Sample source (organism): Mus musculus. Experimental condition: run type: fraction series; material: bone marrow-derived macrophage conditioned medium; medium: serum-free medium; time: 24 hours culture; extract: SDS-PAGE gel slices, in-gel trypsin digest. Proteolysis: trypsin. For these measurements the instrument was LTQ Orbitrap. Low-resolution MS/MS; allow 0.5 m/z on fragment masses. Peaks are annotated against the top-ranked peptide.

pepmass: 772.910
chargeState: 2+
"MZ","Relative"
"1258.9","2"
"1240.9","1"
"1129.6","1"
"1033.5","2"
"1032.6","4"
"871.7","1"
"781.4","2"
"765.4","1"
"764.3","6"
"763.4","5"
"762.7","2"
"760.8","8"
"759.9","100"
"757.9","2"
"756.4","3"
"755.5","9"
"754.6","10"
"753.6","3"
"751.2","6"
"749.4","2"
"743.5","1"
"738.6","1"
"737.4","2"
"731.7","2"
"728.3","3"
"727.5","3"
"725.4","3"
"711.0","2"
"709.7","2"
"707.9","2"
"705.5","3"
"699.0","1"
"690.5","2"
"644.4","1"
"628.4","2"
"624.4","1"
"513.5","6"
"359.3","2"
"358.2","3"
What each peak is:
513.5 y(4)
1032.6 b(8)
725.4 y(6)-H2O
1033.5 b(8) M+1
Peptide call: (+57.02)-TKEEEKDDKPIR, speculative, 35% or none of these, fair, 65%
Neutral mass: 1543.805 Da